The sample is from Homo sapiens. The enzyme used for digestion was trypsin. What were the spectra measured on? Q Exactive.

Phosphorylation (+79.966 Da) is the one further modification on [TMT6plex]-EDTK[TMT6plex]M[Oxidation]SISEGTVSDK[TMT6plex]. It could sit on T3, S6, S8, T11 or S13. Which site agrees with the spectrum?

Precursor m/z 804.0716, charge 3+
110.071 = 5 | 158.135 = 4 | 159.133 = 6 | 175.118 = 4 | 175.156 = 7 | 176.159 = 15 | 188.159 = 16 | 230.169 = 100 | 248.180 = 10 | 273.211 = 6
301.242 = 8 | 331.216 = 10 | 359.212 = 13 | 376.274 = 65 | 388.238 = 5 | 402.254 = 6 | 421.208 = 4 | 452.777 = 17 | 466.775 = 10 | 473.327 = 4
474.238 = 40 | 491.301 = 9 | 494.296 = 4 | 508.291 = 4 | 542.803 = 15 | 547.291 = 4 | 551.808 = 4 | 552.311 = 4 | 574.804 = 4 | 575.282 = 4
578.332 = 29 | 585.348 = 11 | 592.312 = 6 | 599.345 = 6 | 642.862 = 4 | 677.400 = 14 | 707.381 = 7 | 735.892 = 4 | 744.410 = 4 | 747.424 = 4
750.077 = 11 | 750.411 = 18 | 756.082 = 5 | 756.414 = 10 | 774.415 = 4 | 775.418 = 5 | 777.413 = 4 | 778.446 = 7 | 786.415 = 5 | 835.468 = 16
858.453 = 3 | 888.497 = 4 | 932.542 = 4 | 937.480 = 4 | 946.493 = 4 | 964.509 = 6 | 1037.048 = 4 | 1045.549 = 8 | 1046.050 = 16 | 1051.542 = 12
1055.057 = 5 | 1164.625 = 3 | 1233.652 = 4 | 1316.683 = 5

The observation of y8 at 1051.542 and y9 at 1164.625 is consistent with S6 and inconsistent with S8. S6 fits b4 2+ at 466.775, b3 at 575.282 and b4 at 932.542; the alternative, T3, fails to. With the modification on S6 there is a fit to y5 at 778.446, y6 at 835.468 and y8 at 1051.542; with it on T11 there is not. Site = S6; peptide = [TMT6plex]-EDTK[TMT6plex]M[Oxidation]S[Phospho]ISEGTVSDK[TMT6plex].

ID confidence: almost certain, 99%
Ions assigned:
ion	m/z
intact tag	230.17
a1	331.22
b1	359.21
y1	376.27
b4 2+	466.78
b2	474.24
y2	491.30
a3	547.29
b6-H3PO4 2+	574.80
b3	575.28
y3	578.33
y4	677.40
y5	778.45
y6	835.47
b4	932.54
y7-H2O	946.49
y7	964.51
y8	1051.54
y9	1164.63
y10-H3PO4	1233.65